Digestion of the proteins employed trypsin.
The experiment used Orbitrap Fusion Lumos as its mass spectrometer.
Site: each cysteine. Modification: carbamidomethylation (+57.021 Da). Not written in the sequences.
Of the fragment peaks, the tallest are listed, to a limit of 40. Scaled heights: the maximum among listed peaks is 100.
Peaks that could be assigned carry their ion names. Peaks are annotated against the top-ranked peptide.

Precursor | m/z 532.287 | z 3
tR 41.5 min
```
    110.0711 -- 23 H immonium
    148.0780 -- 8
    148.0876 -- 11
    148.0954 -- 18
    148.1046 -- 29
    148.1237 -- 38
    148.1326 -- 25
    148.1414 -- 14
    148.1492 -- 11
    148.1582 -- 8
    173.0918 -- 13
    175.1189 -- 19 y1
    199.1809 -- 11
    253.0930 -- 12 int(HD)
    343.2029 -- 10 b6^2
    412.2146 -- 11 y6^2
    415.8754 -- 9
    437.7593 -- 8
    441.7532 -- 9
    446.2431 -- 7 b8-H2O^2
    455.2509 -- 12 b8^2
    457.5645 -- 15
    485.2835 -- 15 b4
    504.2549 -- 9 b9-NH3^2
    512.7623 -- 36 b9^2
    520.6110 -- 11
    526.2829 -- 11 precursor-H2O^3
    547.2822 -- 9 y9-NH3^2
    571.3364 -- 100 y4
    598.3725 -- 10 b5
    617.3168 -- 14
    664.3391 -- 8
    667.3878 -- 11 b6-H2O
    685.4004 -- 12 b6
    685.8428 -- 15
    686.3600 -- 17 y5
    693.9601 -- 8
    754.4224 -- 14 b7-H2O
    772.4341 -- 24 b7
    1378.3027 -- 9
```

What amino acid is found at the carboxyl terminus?
Residue: arginine (R).

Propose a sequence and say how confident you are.
RLSQLSSHDPLWR 99%

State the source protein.
F-box only protein 3 (FBXO3, Q9UK99), residues 42 to 54.

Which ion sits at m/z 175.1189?
m/z 175.1189, ion y1, the last residue (R), charge 1+.

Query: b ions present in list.
b4, b5, b6, b7, b8 and b9.

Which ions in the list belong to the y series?
y1, y4, y5 and y6.